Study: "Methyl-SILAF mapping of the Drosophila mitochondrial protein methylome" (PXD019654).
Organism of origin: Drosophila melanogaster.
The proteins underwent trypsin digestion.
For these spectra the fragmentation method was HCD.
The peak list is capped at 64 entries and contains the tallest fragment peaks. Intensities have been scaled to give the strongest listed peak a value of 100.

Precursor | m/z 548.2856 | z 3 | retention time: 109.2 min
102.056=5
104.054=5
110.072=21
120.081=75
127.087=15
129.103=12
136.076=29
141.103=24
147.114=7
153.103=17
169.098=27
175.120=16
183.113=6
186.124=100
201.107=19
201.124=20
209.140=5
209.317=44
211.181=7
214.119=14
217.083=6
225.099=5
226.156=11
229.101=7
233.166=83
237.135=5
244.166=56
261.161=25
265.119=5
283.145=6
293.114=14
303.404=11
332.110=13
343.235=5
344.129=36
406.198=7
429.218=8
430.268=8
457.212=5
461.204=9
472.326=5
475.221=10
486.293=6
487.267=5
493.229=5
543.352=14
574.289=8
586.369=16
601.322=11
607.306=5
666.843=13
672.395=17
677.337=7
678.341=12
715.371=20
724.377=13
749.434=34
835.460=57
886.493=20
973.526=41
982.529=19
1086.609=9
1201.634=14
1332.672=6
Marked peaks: M immonium = 104.054, H immonium = 110.072, Y immonium = 136.076, y1 = 175.120, a2 = 186.124, b2 = 214.119, int(PMD) = 344.129, int(PMDI) = 457.212, y4 = 472.326, y8++ = 487.267, y5 = 586.369, y10++ = 601.322, y11++ = 666.843, y12++ = 715.371, y6 = 749.434, y7 = 886.493, y8 = 973.526, y9 = 1086.609, y10 = 1201.634, y11 = 1332.672
Candidates: {"NVPMDISHYNALLR": "high"}
PTMs: none; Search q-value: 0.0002; Organism: Drosophila melanogaster; Neutral mass: 1641.835 Da; Specificity: one end was not made by the enzyme; Order taken from the database: N1-V2, A11-L13